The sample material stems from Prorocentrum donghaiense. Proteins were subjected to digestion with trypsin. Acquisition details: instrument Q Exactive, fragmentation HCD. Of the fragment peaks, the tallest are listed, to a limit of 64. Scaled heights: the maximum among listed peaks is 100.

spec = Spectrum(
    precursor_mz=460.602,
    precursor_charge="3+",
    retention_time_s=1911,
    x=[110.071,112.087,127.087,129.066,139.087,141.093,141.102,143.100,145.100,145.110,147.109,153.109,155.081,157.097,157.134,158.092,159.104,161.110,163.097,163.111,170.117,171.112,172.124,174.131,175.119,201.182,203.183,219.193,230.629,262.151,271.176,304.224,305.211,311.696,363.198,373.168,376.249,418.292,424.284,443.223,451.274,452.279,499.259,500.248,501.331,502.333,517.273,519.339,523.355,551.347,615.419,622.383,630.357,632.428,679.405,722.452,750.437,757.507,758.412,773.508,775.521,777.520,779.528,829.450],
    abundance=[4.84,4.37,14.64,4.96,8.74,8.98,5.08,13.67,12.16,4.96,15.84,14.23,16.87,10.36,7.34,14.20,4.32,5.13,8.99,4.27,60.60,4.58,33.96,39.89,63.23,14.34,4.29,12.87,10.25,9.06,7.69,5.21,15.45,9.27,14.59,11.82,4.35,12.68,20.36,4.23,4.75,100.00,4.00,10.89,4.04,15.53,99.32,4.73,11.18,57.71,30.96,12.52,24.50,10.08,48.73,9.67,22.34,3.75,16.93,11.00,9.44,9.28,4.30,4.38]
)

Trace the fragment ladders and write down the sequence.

A precursor at m/z 460.602 with charge 3+ means a neutral mass of 1378.784 Da.

With water plus a proton (19.018) as the starting point, the y ladder from the C-terminus reads:
y1 175.119: +156.101 = R
y2 262.151: +87.032 = S
y3 363.198: +101.047 = T
y5 517.273: +154.075 = perhaps G + P (order unknown)
y6 630.357: +113.084 = L/I
y? 758.412: +128.055 = perhaps Q, or A + G (order unknown)
y? 829.450: +71.038 = A
From: last y ion; to: whole peptide (MH+); difference: 550.34 = perhaps F + V, after taking off the terminal +304.21 (order unknown)

Reading from the N-terminal end, the b series starts at a proton (1.007):
b1 452.279: +451.272 = F with the terminal +304.21
b2 551.347: +99.068 = V
b3 622.383: +71.036 = A
b4 679.405: +57.022 = G
b5 750.437: +71.032 = A

Putting the steps together: (itraq8)-FVAGAL<154.075>TSR. This is not a full sequence. Mass does not tell L from I, so L stands for either.

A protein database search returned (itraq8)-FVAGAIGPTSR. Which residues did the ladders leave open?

Gap 154.075 -> GP (154.074)
Whole peptide: calculated 1378.788 Da, measured 1378.784.

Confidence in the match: 99%
Matched peaks:
112.087 → Imm-R-NH3
127.087 → int GP-CO
129.066 → int AG
155.081 → int GP
158.092 → y1-NH3
171.112 → int VA
175.119 → y1
230.629 → y4++
262.151 → y2
305.211 → tag ion
363.198 → y3
424.284 → a1
443.223 → y4-NH3
452.279 → b1
499.259 → y5-H2O
500.248 → y5-NH3
517.273 → y5
523.355 → a2
551.347 → b2
622.383 → b3
630.357 → y6
679.405 → b4
722.452 → a5
750.437 → b5
758.412 → y8
829.450 → y9